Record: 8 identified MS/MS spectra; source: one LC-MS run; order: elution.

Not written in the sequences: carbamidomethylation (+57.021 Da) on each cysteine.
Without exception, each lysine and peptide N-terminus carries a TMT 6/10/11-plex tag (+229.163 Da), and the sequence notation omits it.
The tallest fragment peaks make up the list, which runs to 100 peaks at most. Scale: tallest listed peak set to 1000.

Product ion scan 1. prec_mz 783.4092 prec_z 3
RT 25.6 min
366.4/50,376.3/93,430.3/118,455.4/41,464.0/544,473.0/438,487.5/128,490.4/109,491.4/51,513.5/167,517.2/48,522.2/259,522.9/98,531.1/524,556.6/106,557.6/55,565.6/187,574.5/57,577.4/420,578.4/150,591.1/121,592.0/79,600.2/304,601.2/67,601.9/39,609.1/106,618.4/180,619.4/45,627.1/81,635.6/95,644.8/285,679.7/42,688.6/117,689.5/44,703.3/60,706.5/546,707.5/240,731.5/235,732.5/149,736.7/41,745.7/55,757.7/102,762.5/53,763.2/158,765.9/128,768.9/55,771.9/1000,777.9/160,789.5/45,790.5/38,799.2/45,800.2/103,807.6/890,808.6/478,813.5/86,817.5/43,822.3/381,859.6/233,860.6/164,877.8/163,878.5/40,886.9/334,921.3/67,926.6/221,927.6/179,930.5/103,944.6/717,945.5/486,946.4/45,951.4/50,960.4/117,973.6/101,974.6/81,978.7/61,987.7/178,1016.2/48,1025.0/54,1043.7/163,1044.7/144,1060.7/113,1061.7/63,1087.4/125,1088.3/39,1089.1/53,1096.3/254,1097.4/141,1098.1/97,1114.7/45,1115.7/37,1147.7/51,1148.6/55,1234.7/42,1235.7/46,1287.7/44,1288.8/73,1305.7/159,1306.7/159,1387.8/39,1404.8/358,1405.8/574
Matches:
* AESTLQNSSSAVHTESNK: very high
Monoisotopic mass: 2347.2021 Da
Matched intensity: 58%
Bond coverage: 15 of 17
Species: Homo sapiens
Peak labels:
376.3 y(1)
490.4 y(2)
577.4 y(3)
706.5 y(4)
807.6 y(5)
944.6 y(6)
473.0 y(6)^2
1043.7 y(7)
1114.7 y(8)
1288.8 y(10)
688.6 y(11)^2
745.7 y(12)^2
960.4 y(16)^2
430.3 b(2)
618.4 b(4)
731.5 b(5)
859.6 b(6)
973.6 b(7)
487.5 b(7)^2
1060.7 b(8)
1147.7 b(9)
574.5 b(9)^2
1234.7 b(10)
1305.7 b(11)
1404.8 b(12)
771.9 b(13)^2
822.3 b(14)^2
886.9 b(15)^2
789.5 y(5)-H2O
926.6 y(6)-H2O
1287.7 b(11)-H2O
762.5 b(13)-H2O^2
777.9 precursor-H2O^3
578.4 y(3)+i
619.4 b(4)+i
707.5 y(4)+i
808.6 y(5)+i
860.6 b(6)+i
945.5 y(6)+i
1061.7 b(8)+i
1115.7 y(8)+i
1306.7 b(11)+i

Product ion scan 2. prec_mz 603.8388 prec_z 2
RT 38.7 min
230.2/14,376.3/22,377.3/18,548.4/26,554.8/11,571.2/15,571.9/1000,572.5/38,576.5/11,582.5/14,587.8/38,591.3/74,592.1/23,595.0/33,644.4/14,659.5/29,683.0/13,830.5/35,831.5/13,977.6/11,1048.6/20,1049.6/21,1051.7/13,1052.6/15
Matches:
* M[Oxidation]WGGGPK: high
Monoisotopic mass: 1205.6633 Da
Matched intensity: 8%
Bond coverage: 2 of 6
Species: Homo sapiens
Peak labels:
376.3 y(1)
830.5 y(6)
659.5 b(4)-H2O
595.0 precursor-H2O^2

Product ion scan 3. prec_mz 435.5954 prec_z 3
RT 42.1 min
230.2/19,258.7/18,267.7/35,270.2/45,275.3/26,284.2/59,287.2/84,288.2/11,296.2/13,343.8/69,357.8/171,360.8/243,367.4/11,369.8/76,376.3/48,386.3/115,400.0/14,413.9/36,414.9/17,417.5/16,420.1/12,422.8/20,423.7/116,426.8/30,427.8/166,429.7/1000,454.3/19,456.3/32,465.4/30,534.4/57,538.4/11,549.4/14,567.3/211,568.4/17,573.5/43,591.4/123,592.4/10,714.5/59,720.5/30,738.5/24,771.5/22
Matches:
* HSLFGTGK: very high
Monoisotopic mass: 1303.7654 Da
Matched intensity: 82%
Bond coverage: 4 of 7
Species: Homo sapiens
Peak labels:
376.3 y(1)
534.4 y(3)
267.7 y(3)^2
591.4 y(4)
738.5 y(5)
369.8 y(5)^2
567.3 b(3)
284.2 b(3)^2
714.5 b(4)
357.8 b(4)^2
771.5 b(5)
386.3 b(5)^2
465.4 b(7)^2
287.2 y(4)-H2O^2
720.5 y(5)-H2O
360.8 y(5)-H2O^2
427.8 b(6)-H2O^2
456.3 b(7)-H2O^2
429.7 precursor-H2O^3
568.4 b(3)+i
592.4 y(4)+i

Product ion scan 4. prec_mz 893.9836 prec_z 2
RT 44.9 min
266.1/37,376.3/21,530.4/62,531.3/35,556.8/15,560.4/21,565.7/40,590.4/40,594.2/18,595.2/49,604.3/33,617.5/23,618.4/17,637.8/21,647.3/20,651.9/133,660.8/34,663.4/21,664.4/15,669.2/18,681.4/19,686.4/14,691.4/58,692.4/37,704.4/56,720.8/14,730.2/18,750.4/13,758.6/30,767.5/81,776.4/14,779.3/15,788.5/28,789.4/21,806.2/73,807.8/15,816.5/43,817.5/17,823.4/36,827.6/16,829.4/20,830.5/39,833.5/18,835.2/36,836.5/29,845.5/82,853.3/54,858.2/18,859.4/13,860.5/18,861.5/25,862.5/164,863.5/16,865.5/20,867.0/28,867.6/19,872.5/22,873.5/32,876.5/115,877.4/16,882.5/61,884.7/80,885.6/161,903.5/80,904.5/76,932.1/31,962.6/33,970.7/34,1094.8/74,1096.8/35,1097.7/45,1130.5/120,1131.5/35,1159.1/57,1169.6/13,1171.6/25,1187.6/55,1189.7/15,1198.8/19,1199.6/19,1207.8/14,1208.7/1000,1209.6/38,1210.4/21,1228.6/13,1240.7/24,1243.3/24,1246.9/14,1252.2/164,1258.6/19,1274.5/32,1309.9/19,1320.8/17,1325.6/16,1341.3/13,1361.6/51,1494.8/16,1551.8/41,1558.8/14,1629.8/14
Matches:
* SGSETPDGPLSPGK: high
Monoisotopic mass: 1785.9514 Da
Matched intensity: 10%
Bond coverage: 7 of 13
Species: Homo sapiens
Peak labels:
376.3 y(1)
530.4 y(3)
617.5 y(4)
884.7 y(7)
1096.8 y(9)
590.4 b(4)
691.4 b(5)
788.5 b(6)
903.5 b(7)
663.4 a(5)

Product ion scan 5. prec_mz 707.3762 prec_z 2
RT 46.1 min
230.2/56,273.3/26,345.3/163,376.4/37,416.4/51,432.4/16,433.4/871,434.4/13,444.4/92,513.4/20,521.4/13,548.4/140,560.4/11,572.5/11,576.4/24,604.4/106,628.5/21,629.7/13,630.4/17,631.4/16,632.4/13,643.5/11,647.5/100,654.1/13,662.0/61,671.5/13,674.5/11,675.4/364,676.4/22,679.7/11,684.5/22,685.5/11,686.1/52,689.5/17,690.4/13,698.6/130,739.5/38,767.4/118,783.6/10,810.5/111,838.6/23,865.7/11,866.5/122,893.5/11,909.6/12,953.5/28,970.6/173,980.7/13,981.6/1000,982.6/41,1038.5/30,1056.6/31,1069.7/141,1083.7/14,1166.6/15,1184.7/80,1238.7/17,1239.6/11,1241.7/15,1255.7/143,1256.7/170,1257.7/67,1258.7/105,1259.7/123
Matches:
* DVCYVDGK: very high
Monoisotopic mass: 1412.7375 Da
Matched intensity: 66%
Bond coverage: 7 of 7
Species: Homo sapiens
Peak labels:
376.4 y(1)
433.4 y(2)
548.4 y(3)
647.5 y(4)
810.5 y(5)
970.6 y(6)
1069.7 y(7)
345.3 b(1)
444.4 b(2)
604.4 b(3)
767.4 b(4)
866.5 b(5)
981.6 b(6)
1038.5 b(7)
576.4 a(3)
739.5 a(4)
838.6 a(5)
698.6 precursor-H2O^2
434.4 y(2)+i
982.6 b(6)+i

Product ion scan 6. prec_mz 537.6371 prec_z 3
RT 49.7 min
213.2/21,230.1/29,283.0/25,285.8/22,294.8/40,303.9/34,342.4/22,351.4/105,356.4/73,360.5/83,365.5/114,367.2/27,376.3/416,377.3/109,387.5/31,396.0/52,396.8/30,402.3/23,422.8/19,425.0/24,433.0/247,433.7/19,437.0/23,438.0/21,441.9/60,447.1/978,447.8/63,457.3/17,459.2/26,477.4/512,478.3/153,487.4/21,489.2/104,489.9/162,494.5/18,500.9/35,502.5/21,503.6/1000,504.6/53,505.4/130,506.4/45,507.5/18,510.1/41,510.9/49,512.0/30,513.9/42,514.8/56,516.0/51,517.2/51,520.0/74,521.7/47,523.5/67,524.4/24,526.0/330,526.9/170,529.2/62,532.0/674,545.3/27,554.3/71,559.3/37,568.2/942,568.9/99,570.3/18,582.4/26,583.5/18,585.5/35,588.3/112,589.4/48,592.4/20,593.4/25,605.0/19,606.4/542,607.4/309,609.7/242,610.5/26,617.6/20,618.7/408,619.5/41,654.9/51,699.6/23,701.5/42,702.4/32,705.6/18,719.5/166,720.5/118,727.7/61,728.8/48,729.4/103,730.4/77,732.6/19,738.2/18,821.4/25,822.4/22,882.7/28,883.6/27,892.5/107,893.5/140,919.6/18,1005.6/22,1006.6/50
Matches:
* HQSFYIETK: very high
Monoisotopic mass: 1609.8870 Da
Matched intensity: 59%
Bond coverage: 7 of 8
Species: Homo sapiens
Peak labels:
376.3 y(1)
477.4 y(2)
606.4 y(3)
719.5 y(4)
360.5 y(4)^2
441.9 y(5)^2
367.2 b(1)
582.4 b(3)
729.4 b(4)
365.5 b(4)^2
892.5 b(5)
447.1 b(5)^2
1005.6 b(6)
503.6 b(6)^2
568.2 b(7)^2
618.7 b(8)^2
588.3 y(3)-H2O
351.4 y(4)-H2O^2
532.0 precursor-H2O^3
377.3 y(1)+i

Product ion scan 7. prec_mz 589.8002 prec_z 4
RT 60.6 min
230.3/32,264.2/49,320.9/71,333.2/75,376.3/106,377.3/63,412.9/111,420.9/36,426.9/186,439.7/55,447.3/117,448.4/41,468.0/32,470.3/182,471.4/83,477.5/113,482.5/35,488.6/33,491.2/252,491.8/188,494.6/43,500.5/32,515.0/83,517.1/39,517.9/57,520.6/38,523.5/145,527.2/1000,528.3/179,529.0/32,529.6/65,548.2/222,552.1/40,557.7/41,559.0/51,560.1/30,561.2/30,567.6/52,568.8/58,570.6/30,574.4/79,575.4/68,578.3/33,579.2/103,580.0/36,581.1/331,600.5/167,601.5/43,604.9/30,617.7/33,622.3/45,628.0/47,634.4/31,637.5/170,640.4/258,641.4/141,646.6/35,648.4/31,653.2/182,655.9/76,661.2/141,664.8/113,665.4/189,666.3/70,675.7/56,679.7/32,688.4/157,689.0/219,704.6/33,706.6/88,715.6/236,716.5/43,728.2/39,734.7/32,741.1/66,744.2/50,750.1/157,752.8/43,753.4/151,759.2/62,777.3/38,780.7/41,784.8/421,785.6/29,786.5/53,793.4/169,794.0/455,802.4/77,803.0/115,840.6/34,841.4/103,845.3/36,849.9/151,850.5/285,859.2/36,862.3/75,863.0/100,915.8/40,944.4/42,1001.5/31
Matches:
* QLEDHEAFETSSLIGHSAR: very high
Monoisotopic mass: 2355.1658 Da
Matched intensity: 39%
Bond coverage: 11 of 18
Species: Homo sapiens
Peak labels:
333.2 y(3)
470.3 y(4)
527.2 y(5)
640.4 y(6)
753.4 y(7)
840.6 y(8)
515.0 y(10)^2
653.2 y(12)^2
688.4 y(13)^2
548.2 y(15)^3
426.9 b(5)^2
491.2 b(6)^2
664.8 b(9)^2
750.1 b(11)-H2O^2
793.4 b(12)-H2O^2
849.9 b(13)-H2O^2
600.5 b(3) or b(8)^2
715.6 b(10)^2 or b(4)
528.3 y(5)+i
641.4 y(6)+i

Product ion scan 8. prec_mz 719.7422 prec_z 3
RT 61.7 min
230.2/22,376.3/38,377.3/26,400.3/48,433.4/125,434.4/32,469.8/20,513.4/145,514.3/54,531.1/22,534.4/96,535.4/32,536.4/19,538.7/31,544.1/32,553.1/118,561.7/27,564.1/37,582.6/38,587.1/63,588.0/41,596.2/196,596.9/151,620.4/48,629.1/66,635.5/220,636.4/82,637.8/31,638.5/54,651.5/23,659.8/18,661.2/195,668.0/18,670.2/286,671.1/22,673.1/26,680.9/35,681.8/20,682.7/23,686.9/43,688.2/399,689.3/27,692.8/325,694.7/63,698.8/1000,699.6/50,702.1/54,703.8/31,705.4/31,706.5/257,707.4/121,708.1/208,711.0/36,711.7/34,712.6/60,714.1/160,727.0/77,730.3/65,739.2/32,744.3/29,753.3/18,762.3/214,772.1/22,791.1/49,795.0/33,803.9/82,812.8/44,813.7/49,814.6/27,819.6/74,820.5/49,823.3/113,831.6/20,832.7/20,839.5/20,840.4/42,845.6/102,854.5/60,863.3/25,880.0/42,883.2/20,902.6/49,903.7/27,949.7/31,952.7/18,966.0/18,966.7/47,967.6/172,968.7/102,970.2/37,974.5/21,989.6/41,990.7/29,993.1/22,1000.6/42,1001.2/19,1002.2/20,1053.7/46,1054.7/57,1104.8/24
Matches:
* GLIPAGTQHSM[Oxidation]IATTGK: very high
Monoisotopic mass: 2156.2029 Da
Matched intensity: 38%
Bond coverage: 12 of 16
Species: Homo sapiens
Peak labels:
376.3 y(1)
433.4 y(2)
534.4 y(3)
635.5 y(4)
706.5 y(5)
819.6 y(6)
966.7 y(7)
1053.7 y(8)
823.3 y(14)^2
400.3 b(2)
513.4 b(3)
839.5 b(7)
967.6 b(8)
1104.8 b(9)
553.1 b(9)^2
670.2 b(11)^2
762.3 b(13)^2
596.2 y(9)^2 or b(10)^2
714.1 precursor-H2O^3
434.4 y(2)+i
514.3 b(3)+i
535.4 y(3)+i
636.4 y(4)+i
707.4 y(5)+i
820.5 y(6)+i
968.7 b(8)+i

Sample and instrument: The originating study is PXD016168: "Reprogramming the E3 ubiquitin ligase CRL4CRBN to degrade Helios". Species sampled: Homo sapiens. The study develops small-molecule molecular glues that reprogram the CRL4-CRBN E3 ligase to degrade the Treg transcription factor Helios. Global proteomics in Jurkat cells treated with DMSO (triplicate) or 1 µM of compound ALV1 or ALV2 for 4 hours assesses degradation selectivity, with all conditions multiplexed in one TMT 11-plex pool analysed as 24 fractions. Peptides were produced with trypsin as the protease. MS2 spectra: CID, acquired on Orbitrap Fusion Lumos. Fragment masses are of low resolution, good to about 0.5 m/z.